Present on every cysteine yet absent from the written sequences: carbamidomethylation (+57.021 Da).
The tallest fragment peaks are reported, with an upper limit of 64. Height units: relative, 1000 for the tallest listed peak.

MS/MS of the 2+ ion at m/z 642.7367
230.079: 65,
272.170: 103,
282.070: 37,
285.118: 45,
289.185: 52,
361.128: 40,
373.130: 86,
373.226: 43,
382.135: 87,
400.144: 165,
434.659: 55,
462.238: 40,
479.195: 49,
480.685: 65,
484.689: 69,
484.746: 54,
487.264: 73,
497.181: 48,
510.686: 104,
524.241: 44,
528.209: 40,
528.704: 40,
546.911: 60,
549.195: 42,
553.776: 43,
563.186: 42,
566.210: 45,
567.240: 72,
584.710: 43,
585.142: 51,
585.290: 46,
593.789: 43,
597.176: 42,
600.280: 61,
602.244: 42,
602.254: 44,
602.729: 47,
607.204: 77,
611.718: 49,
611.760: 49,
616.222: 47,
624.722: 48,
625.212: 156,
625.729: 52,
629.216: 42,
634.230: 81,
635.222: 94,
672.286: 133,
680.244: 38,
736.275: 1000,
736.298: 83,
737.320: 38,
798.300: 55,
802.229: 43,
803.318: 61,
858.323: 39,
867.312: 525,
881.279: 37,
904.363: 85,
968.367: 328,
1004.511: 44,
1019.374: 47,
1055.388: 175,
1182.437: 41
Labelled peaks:
mz,ion
736.275,y6
867.312,y7
968.367,y8
1055.388,y9
400.144,b4-H2O
904.363,y8-CH4SO
634.230,prec-NH3 2+
484.689,y8 2+
230.079,b2
803.318,y7-CH4SO
289.185,y3
549.195,b5
528.209,y9 2+
Assignment: DNSTMGY[+79.9663]M[+15.9949]AAK (99%)
Mods: phosphorylation on Y7 and oxidation on M8
Calculated monoisotopic mass: 1283.4563 Da
Protein match: Heat shock protein HSP 90-alpha (HSP90AA1, P07900)
Neutral mass: 1283.459 Da
Order not fixed by the main ion series: D1-N2, G6-M8, A9-K11

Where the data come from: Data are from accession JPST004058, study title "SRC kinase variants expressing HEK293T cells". Origin (species): Homo sapiens. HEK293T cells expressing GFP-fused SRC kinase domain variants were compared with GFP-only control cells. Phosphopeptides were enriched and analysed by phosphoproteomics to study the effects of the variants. Enzyme used for proteolysis: trypsin.